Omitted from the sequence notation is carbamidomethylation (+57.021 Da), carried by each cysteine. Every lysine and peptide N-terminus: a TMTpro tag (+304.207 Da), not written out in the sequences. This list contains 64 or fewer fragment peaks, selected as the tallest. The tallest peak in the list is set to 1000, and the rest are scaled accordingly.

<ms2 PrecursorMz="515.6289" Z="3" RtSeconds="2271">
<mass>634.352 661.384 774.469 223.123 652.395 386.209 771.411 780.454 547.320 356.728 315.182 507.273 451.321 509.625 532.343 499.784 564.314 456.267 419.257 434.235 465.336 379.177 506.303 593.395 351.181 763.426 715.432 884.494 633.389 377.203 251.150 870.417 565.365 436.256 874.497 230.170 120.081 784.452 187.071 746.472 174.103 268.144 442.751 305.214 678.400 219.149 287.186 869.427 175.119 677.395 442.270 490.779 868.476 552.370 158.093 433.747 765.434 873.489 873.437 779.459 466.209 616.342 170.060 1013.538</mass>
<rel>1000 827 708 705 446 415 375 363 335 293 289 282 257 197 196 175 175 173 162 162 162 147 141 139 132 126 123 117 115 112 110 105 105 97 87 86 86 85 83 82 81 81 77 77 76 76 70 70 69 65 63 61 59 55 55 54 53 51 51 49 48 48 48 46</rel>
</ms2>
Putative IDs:
1) NLELHSLTTGR (0.99)
Calculated mass: 1543.8643 Da
Precursor error: +0.4 ppm
Explained intensity: 54%
Source protein: Proteasome subunit beta type-7 (Psmb7, P70195)
Location: 105-115
Organism: Mus musculus
Cleavage: one end was not made by the enzyme
Order taken from the database: T8-G10
Matched peaks:
* 158.09 = y1-NH3+
* 175.12 = y1+
* 251.15 = int LH
* 305.21 = intact tag
* 377.20 = y7-H2O++
* 386.21 = y7++
* 419.26 = b1+
* 433.75 = y8-H2O++
* 434.24 = y4+
* 442.75 = y8++
* 456.27 = b5++
* 490.78 = b6-H2O++
* 499.78 = b6++
* 507.27 = y9++
* 509.63 = p-H2O+++
* 532.34 = b2+
* 547.32 = y5+
* 616.34 = y6-H2O+
* 633.39 = a3+
* 634.35 = y6+
* 661.38 = b3+
* 746.47 = a4+
* 771.41 = y7+
* 774.47 = b4+
* 884.49 = y8+
* 1013.54 = y9+

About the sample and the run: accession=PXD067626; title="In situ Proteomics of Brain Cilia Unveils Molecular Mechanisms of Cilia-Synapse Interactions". Sample origin: Mus musculus. Recorded for this sample: extract: streptavidin-enriched biotinylated proteins; fraction: fraction 7. The proteins were cleaved with trypsin. Fragmented by HCD.